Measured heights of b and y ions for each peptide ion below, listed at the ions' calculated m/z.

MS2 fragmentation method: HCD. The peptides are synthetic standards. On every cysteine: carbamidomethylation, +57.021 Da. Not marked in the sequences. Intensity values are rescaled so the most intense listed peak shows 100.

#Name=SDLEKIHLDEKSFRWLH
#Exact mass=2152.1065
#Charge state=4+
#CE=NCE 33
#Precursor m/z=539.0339
| m/z | abundance % | assignment |
| ---: | ---: | ---: |
| 156.08 | 100 | y1 |
| 203.07 | 18 | b2 |
| 269.16 | 5 | y2 |
| 316.15 | 4 | b3 |
| 379.71 | 1 | y5++ |
| 412.22 | 4 | b7++ |
| 423.22 | 3 | y6++ |
| 444.23 | 4 | y10+++ |
| 445.19 | 2 | b4 |
| 487.27 | 7 | y7++ |
| 489.92 | 8 | y11+++ |
| 527.62 | 4 | y12+++ |
| 551.79 | 18 | y8++ |
| 570.31 | 13 | y13+++ |
| 573.29 | 2 | b5 |
| 609.31 | 13 | y9++ |
| 611.34 | 5 | y4 |
| 613.33 | 25 | y14+++ |
| 651.02 | 23 | y15+++ |
| 665.85 | 18 | y10++ |
| 666.69 | 4 | b16+++ |
| 686.37 | 2 | b6 |
| 689.37 | 20 | y16+++ |
| 734.38 | 19 | y11++ |
| 758.41 | 3 | y5 |
| 790.92 | 11 | y12++ |
| 823.43 | 2 | b7 |
| 845.44 | 9 | y6 |
| 854.97 | 5 | y13++ |
| 919.49 | 5 | y14++ |
| 1102.58 | 2 | y8 |
| 1217.61 | 2 | y9 |

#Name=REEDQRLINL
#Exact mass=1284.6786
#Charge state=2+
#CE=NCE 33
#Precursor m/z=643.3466
| m/z | abundance % | assignment |
| ---: | ---: | ---: |
| 132.10 | 2 | y1 |
| 246.14 | 10 | y2 |
| 286.15 | 5 | b2 |
| 329.64 | 1 | b5++ |
| 407.69 | 16 | b6++ |
| 415.19 | 10 | b3 |
| 464.24 | 8 | b7++ |
| 520.78 | 12 | b8++ |
| 530.22 | 100 | b4 |
| 577.80 | 11 | b9++ |
| 628.41 | 2 | y5 |
| 658.28 | 5 | b5 |
| 756.47 | 76 | y6 |
| 871.50 | 7 | y7 |
| 1000.54 | 6 | y8 |
| 1129.58 | 10 | y9 |

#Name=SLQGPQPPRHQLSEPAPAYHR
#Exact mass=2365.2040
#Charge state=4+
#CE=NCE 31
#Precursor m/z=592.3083
| m/z | abundance % | assignment |
| ---: | ---: | ---: |
| 175.12 | 16 | y1 |
| 201.12 | 25 | b2 |
| 312.18 | 2 | y2 |
| 322.17 | 63 | y5++ |
| 329.18 | 7 | b3 |
| 386.20 | 6 | b4 |
| 406.21 | 15 | y7++ |
| 475.24 | 17 | y3 |
| 546.28 | 21 | y4 |
| 549.79 | 2 | b10++ |
| 585.97 | 12 | y15+++ |
| 613.82 | 3 | b11++ |
| 643.33 | 100 | y5 |
| 661.01 | 4 | y17+++ |
| 680.02 | 13 | y18+++ |
| 714.37 | 13 | y6 |
| 722.70 | 2 | y19+++ |
| 778.40 | 15 | b14++ |
| 811.42 | 48 | y7 |
| 826.93 | 4 | b15++ |
| 829.93 | 7 | y14++ |
| 862.45 | 7 | b16++ |
| 878.46 | 70 | y15++ |
| 940.46 | 5 | y8 |
| 942.48 | 6 | y16++ |
| 946.49 | 6 | b18++ |
| 991.01 | 6 | y17++ |
| 1027.50 | 10 | y9 |
| 1098.58 | 2 | b10 |
| 1140.58 | 5 | y10 |

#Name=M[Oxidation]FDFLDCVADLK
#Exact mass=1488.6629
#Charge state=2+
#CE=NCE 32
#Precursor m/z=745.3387
| m/z | abundance % | assignment |
| ---: | ---: | ---: |
| 147.11 | 38 | y1 |
| 260.20 | 57 | y2 |
| 295.11 | 86 | b2 |
| 375.22 | 40 | y3 |
| 410.14 | 100 | b3 |
| 446.26 | 54 | y4 |
| 545.33 | 17 | y5 |
| 557.21 | 25 | b4 |
| 670.29 | 6 | b5 |
| 705.36 | 40 | y6 |
| 785.32 | 6 | b6 |
| 820.39 | 84 | y7 |
| 933.47 | 64 | y8 |
| 945.35 | 3 | b7 |
| 1044.42 | 1 | b8 |
| 1080.54 | 54 | y9 |
| 1195.57 | 61 | y10 |
| 1230.48 | 2 | b10 |
| 1342.63 | 12 | y11 |

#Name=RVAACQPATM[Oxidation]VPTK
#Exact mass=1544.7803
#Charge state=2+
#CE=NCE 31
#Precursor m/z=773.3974
| m/z | abundance % | assignment |
| ---: | ---: | ---: |
| 147.11 | 12 | y1 |
| 248.16 | 10 | y2 |
| 345.21 | 100 | y3 |
| 392.20 | 2 | b7++ |
| 427.72 | 5 | b8++ |
| 444.28 | 7 | y4 |
| 478.24 | 5 | b9++ |
| 551.76 | 2 | b10++ |
| 558.28 | 2 | b5 |
| 601.29 | 2 | b11++ |
| 686.34 | 22 | b6 |
| 854.43 | 10 | b8 |
| 860.45 | 5 | y8 |
| 955.48 | 5 | b9 |
| 1102.51 | 10 | b10 |
| 1201.58 | 29 | b11 |

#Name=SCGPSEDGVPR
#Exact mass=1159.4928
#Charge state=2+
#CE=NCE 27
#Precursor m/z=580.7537
| m/z | abundance % | assignment |
| ---: | ---: | ---: |
| 175.12 | 2 | y1 |
| 248.07 | 47 | b2 |
| 272.17 | 31 | y2 |
| 305.09 | 12 | b3 |
| 371.24 | 1 | y3 |
| 428.26 | 13 | y4 |
| 428.71 | 21 | y8++ |
| 457.22 | 28 | y9++ |
| 489.18 | 1 | b5 |
| 537.24 | 15 | y10++ |
| 543.29 | 15 | y5 |
| 618.22 | 2 | b6 |
| 672.33 | 8 | y6 |
| 733.25 | 2 | b7 |
| 759.36 | 9 | y7 |
| 856.42 | 33 | y8 |
| 889.34 | 5 | b9 |
| 913.44 | 100 | y9 |

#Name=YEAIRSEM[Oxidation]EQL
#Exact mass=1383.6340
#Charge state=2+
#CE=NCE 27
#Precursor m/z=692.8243
| m/z | abundance % | assignment |
| ---: | ---: | ---: |
| 132.10 | 10 | y1 |
| 260.16 | 24 | y2 |
| 293.11 | 100 | b2 |
| 364.15 | 45 | b3 |
| 389.20 | 7 | y3 |
| 477.23 | 10 | b4 |
| 498.73 | 17 | b8++ |
| 536.24 | 10 | y4 |
| 563.25 | 38 | b9++ |
| 627.28 | 57 | b10++ |
| 633.34 | 27 | b5 |
| 849.41 | 29 | b7 |
| 908.41 | 23 | y7 |
| 996.45 | 63 | b8 |
| 1021.50 | 18 | y8 |
| 1092.54 | 59 | y9 |
| 1125.49 | 82 | b9 |
| 1253.55 | 11 | b10 |

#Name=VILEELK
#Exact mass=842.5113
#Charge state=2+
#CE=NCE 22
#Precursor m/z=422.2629
| m/z | abundance % | assignment |
| ---: | ---: | ---: |
| 147.11 | 1 | y1 |
| 213.16 | 41 | b2 |
| 260.20 | 5 | y2 |
| 316.19 | 2 | y5++ |
| 326.24 | 2 | b3 |
| 372.73 | 3 | y6++ |
| 389.24 | 3 | y3 |
| 518.28 | 8 | y4 |
| 631.37 | 100 | y5 |
| 744.45 | 12 | y6 |

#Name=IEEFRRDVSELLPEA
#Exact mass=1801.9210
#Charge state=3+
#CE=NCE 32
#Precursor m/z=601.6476
| m/z | abundance % | assignment |
| ---: | ---: | ---: |
| 219.10 | 3 | y2 |
| 316.15 | 39 | y3 |
| 473.74 | 5 | b7++ |
| 566.79 | 2 | b9++ |
| 631.31 | 39 | b10++ |
| 687.85 | 70 | b11++ |
| 744.40 | 100 | b12++ |
| 792.92 | 1 | b13++ |
| 857.46 | 15 | y8 |

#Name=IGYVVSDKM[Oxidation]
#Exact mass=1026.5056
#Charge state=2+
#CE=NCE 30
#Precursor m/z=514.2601
| m/z | abundance % | assignment |
| ---: | ---: | ---: |
| 166.05 | 7 | y1 |
| 171.11 | 21 | b2 |
| 294.15 | 18 | y2 |
| 298.14 | 2 | y5++ |
| 334.18 | 56 | b3 |
| 409.18 | 13 | y3 |
| 429.21 | 3 | y7++ |
| 433.24 | 14 | b4 |
| 496.21 | 54 | y4 |
| 595.28 | 100 | y5 |
| 694.34 | 43 | y6 |
| 857.41 | 17 | y7 |
| 914.43 | 51 | y8 |

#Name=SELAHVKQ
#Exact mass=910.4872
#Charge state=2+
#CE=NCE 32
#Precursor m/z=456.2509
| m/z | abundance % | assignment |
| ---: | ---: | ---: |
| 147.08 | 52 | y1 |
| 217.08 | 100 | b2 |
| 275.17 | 40 | y2 |
| 374.24 | 23 | y3 |
| 511.30 | 22 | y4 |
| 538.26 | 17 | b5 |
| 582.34 | 42 | y5 |
| 637.33 | 15 | b6 |
| 695.42 | 34 | y6 |

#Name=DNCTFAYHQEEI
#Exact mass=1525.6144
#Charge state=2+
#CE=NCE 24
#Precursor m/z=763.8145
| m/z | abundance % | assignment |
| ---: | ---: | ---: |
| 132.10 | 22 | y1 |
| 230.08 | 61 | b2 |
| 261.14 | 17 | y2 |
| 390.11 | 64 | b3 |
| 491.16 | 17 | b4 |
| 518.25 | 12 | y4 |
| 633.75 | 17 | b10++ |
| 638.22 | 13 | b5 |
| 649.28 | 96 | y10++ |
| 655.30 | 65 | y5 |
| 698.27 | 36 | b11++ |
| 818.37 | 72 | y6 |
| 872.32 | 10 | b7 |
| 889.41 | 100 | y7 |
| 1009.38 | 16 | b8 |
| 1036.47 | 95 | y8 |
| 1137.52 | 86 | y9 |
| 1266.48 | 34 | b10 |
| 1297.55 | 27 | y10 |
| 1395.53 | 7 | b11 |